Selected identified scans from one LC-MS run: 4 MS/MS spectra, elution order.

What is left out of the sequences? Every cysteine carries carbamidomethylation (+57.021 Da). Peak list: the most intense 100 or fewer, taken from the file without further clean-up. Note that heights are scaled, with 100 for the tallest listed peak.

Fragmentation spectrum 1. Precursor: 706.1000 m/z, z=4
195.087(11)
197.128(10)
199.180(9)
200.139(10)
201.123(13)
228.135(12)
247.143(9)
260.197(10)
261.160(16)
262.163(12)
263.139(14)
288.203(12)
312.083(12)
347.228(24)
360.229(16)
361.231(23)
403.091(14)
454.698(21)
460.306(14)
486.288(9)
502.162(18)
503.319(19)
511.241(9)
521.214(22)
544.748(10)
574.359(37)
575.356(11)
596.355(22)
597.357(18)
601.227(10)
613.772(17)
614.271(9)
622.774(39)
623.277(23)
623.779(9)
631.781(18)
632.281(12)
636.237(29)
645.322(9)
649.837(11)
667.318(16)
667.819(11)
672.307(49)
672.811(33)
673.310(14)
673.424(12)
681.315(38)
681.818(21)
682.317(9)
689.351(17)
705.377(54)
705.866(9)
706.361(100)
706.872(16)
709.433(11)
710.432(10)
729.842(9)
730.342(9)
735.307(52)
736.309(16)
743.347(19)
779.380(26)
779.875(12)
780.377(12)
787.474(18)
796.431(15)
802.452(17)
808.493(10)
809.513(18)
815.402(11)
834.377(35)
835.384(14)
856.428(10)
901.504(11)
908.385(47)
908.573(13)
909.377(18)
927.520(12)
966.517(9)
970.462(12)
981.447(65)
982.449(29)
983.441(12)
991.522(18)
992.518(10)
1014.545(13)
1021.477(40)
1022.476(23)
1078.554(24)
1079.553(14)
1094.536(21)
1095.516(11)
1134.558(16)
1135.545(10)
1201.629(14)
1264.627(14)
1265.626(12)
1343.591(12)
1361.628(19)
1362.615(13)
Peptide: HGWVLGEHGDSSVPVWSGM[Oxidation]NVAGVSLK (prob. 99%)
Labelled peaks: 260.197 is y2, 347.228 is y3, 503.319 is y5, 574.359 is y6, 673.424 is y7, 787.474 is y8, 991.522 is y10, 1078.554 is y11, 1264.627 is y12, 195.087 is b2, 779.380 is b7, 544.748 is b10 2+, 631.781 is b12 2+, 1361.628 is b13, 681.315 is b13 2+, 729.842 is b14 2+, 486.288 is y5-NH3, 927.520 is y10-CH4SO, 622.774 is b12-H2O 2+, 672.307 is b13-H2O 2+, 228.135 is internal VAG, 623.277 is b12-H2O 2+ isotope, 623.779 is b12-H2O 2+ 2nd isotope, 632.281 is b12 2+ isotope, 672.811 is b13-H2O 2+ isotope, 673.310 is b13-H2O 2+ 2nd isotope, 681.818 is b13 2+ isotope, 682.317 is b13 2+ 2nd isotope, 730.342 is b14 2+ isotope, 780.377 is b7 isotope, 992.518 is y10 isotope, 1079.553 is y11 isotope, 1265.626 is y12 isotope

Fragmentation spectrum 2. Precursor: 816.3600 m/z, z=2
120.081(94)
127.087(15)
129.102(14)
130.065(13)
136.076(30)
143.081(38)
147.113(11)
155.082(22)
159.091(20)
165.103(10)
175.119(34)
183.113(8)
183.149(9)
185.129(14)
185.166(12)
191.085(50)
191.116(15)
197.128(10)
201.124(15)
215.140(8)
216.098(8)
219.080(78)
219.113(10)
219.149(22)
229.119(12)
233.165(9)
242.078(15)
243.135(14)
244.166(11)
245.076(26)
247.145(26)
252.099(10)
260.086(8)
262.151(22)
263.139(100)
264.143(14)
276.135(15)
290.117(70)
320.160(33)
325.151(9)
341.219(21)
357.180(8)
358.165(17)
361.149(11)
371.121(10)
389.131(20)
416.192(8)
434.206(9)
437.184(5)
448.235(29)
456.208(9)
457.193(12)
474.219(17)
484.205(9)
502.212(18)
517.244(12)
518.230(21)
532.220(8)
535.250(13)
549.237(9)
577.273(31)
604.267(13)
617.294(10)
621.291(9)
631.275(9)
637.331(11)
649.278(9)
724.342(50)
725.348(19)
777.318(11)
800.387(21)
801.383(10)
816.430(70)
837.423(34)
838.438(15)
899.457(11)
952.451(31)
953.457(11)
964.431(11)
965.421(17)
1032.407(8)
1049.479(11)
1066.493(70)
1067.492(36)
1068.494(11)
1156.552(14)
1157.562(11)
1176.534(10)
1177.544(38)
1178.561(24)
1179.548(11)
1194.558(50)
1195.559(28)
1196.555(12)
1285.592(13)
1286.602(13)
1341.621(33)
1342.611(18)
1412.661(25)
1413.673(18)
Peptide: SMAFQNDIFEWSR selected as M+1 (prob. 90%)
Labelled peaks: 175.119 is y1, 262.151 is y2, 448.235 is y3, 577.273 is y4, 724.342 is y5, 837.423 is y6, 952.451 is y7, 1066.493 is y8, 1194.558 is y9, 1341.621 is y10, 1412.661 is y11, 219.080 is b2, 290.117 is b3, 437.184 is b4, 1176.534 is y9-H2O, 191.085 is a2, 191.116 is internal AF-CO, 201.124 is internal DI-CO, 219.113 is internal AF, 229.119 is internal DI, 276.135 is internal FQ, 120.081 is immonium F, 159.091 is immonium W, 725.348 is y5 isotope, 953.457 is y7 isotope, 1067.492 is y8 isotope, 1068.494 is y8 2nd isotope, 1177.544 is y9-H2O isotope, 1195.559 is y9 isotope, 1196.555 is y9 2nd isotope, 1413.673 is y11 isotope

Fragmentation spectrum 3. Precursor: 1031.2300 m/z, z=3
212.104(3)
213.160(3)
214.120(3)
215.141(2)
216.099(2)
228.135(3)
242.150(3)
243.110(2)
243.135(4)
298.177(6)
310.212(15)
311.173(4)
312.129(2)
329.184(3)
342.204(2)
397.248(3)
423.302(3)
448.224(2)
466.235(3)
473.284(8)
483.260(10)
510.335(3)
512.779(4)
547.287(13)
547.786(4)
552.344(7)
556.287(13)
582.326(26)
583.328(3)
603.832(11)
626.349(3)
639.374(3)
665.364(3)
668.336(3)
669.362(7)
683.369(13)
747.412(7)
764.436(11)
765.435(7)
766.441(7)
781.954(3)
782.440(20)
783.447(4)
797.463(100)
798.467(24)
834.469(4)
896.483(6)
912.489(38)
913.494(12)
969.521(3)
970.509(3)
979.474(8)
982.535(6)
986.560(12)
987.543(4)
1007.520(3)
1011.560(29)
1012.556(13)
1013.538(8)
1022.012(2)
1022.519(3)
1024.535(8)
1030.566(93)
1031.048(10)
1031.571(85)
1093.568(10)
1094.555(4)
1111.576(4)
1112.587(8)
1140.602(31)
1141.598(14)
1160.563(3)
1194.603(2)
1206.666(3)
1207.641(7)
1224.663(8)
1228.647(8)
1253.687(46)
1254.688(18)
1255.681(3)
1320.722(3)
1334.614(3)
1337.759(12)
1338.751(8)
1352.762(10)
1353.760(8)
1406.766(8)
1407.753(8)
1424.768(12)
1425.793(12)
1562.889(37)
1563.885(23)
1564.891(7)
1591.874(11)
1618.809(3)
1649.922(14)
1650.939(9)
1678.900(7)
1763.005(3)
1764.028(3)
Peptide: GMGGITAVTVNQSLLSPLVLEVDPNIQAVR (prob. 90%)
Labelled peaks: 473.284 is y4, 797.463 is y7, 912.489 is y8, 1011.560 is y9, 1140.602 is y10, 1253.687 is y11, 1352.762 is y12, 1562.889 is y14, 781.954 is y14 2+, 1649.922 is y15, 1763.005 is y16, 1424.768 is b15-H2O, 212.104 is internal PN, 213.160 is internal LV, 214.120 is internal VN, 215.141 is internal IT, 216.099 is internal QS, 228.135 is internal NI, 242.150 is internal IQ, 243.110 is internal NQ, 243.135 is internal LE, 298.177 is internal LSP, 310.212 is internal PLV, 311.173 is internal QSL-H2O, 329.184 is internal QSL, 342.204 is internal VLE, 397.248 is internal SPLV, 552.344 is internal PLVLE, 798.467 is y7 isotope, 913.494 is y8 isotope, 1012.556 is y9 isotope, 1141.598 is y10 isotope, 1254.688 is y11 isotope, 1255.681 is y11 2nd isotope, 1353.760 is y12 isotope, 1563.885 is y14 isotope, 1564.891 is y14 2nd isotope, 1650.939 is y15 isotope

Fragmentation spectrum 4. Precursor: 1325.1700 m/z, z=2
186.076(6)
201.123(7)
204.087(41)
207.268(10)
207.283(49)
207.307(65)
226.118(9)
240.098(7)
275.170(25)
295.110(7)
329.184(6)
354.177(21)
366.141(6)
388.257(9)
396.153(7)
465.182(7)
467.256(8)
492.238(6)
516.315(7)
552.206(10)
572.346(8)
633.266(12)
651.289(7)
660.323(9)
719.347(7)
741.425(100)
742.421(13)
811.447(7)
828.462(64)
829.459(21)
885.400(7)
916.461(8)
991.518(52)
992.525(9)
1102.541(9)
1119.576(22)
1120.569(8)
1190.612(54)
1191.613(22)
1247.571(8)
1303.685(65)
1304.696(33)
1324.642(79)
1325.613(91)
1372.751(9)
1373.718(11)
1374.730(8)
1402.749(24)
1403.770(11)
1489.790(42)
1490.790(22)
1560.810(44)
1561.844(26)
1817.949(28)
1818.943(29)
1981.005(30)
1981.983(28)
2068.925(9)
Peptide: MYTSSVYGSLASVLAQYSPQQLAGK (prob. 99%)
Labelled peaks: 275.170 is y3, 388.257 is y4, 516.315 is y5, 741.425 is y7, 828.462 is y8, 991.518 is y9, 1119.576 is y10, 1190.612 is y11, 1303.685 is y12, 1402.749 is y13, 1489.790 is y14, 1560.810 is y15, 1817.949 is y18, 1981.005 is y19, 295.110 is b2, 396.153 is b3, 1247.571 is b12, 811.447 is y8-NH3, 1102.541 is y10-NH3, 465.182 is b4-H2O, 552.206 is b5-H2O, 651.289 is b6-H2O, 201.123 is internal SL, 226.118 is internal PQ, 354.177 is internal PQQ, 467.256 is internal PQQL, 829.459 is y8 isotope, 992.525 is y9 isotope, 1191.613 is y11 isotope, 1304.696 is y12 isotope, 1490.790 is y14 isotope, 1818.943 is y18 isotope

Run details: The specimen is from Homo sapiens. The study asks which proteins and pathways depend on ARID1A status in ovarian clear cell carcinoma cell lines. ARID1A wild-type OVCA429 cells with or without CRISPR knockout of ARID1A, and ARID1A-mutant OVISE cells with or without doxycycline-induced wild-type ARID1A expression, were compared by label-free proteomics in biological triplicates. Conditions of this sample: strain: OVISE; material: cultured cells; genotype: ARID1A mutant with tet-inducible wild-type ARID1A; treatment: doxycycline (ARID1A induction); dose: 1 µg/ml; time: 96 h; medium: RPMI 1640 with 10% fetal calf serum. Fragmentation type: HCD.